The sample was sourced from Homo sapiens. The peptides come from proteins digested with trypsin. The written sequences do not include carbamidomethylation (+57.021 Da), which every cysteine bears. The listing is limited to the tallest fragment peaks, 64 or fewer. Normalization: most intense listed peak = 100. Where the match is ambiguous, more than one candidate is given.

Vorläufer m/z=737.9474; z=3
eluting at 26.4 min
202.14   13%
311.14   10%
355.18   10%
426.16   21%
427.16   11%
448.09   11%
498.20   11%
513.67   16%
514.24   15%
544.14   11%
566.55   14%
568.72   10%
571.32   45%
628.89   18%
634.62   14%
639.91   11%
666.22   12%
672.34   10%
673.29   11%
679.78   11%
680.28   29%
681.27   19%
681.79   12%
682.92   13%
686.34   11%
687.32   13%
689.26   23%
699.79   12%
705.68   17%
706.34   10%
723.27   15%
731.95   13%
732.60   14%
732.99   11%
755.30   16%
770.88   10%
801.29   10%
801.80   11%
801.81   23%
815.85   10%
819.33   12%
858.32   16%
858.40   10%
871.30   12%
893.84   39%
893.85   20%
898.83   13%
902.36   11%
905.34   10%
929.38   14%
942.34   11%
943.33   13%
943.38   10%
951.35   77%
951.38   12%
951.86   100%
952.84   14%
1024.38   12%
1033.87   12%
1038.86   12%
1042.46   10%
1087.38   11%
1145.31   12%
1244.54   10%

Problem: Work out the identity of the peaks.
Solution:
m/z 571.32: y5
m/z 686.34: y6
m/z 929.38: y7
m/z 679.78: y11++
m/z 801.29: y12++
m/z 858.32: y13++
m/z 893.84: y14++
m/z 951.35: y15++
m/z 311.14: b2
m/z 426.16: b3
m/z 942.34: y15-H2O++
m/z 1024.38: y16-NH3++
m/z 731.95: precursor-H2O+++
m/z 801.80: y12++ isotope
m/z 951.86: y15++ isotope

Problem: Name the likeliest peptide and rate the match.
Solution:
- FYDANY[Phospho]DGKEY[Phospho]DPVEAR	99%